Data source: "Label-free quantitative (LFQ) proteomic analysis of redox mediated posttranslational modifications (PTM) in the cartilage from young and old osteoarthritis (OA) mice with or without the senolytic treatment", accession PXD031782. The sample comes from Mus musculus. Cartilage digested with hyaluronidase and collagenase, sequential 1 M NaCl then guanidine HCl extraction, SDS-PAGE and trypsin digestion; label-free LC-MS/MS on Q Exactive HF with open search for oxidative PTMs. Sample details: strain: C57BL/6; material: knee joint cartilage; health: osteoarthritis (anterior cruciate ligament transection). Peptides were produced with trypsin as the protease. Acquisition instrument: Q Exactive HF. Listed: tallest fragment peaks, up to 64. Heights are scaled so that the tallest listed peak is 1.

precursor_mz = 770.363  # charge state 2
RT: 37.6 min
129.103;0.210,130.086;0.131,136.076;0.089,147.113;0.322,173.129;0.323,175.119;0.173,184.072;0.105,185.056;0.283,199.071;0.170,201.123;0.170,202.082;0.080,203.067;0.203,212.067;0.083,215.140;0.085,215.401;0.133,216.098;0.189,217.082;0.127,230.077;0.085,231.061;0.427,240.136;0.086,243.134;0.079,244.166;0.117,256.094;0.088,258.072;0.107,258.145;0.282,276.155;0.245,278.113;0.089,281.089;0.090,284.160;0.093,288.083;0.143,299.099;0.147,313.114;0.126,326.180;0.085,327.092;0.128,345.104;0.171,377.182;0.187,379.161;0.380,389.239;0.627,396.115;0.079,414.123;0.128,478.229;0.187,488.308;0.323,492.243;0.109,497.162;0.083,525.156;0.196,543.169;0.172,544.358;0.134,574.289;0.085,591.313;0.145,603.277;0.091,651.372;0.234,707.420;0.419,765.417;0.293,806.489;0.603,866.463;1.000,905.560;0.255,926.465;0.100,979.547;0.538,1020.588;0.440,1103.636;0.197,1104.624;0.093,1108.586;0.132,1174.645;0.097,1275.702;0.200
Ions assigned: 129.103 y1-H2O, 130.086 y1-NH3, 136.076 Y immonium, 147.113 y1, 184.072 int GGS-H2O, 199.071 int SE-H2O, 202.082 int GGS, 203.067 a2, 215.140 int IT, 216.098 int TN, 217.082 int SE, 230.077 int DGG, 231.061 b2, 243.134 int EI, 258.145 y2-H2O, 276.155 y2, 278.113 int NY, 288.083 b3, 327.092 b4-H2O, 345.104 b4, 377.182 int NYV, 379.161 int TNY, 389.239 y3, 414.123 b5-H2O, 478.229 int TNYV, 488.308 y4, 492.243 int ITNY, 543.169 b6-H2O, 651.372 y5, 765.417 y6, 866.463 y7, 979.547 y8, 1108.586 y9
Likeliest peptide: DDGGSEITNYVLEK
Certainty: 99%
Mods: none
Molecular formula: C65H102N16O27
Calculated mass: 1538.7100 Da
Intensity explained: 59%
Bonds covered: 12 of 13
Order taken from the database: none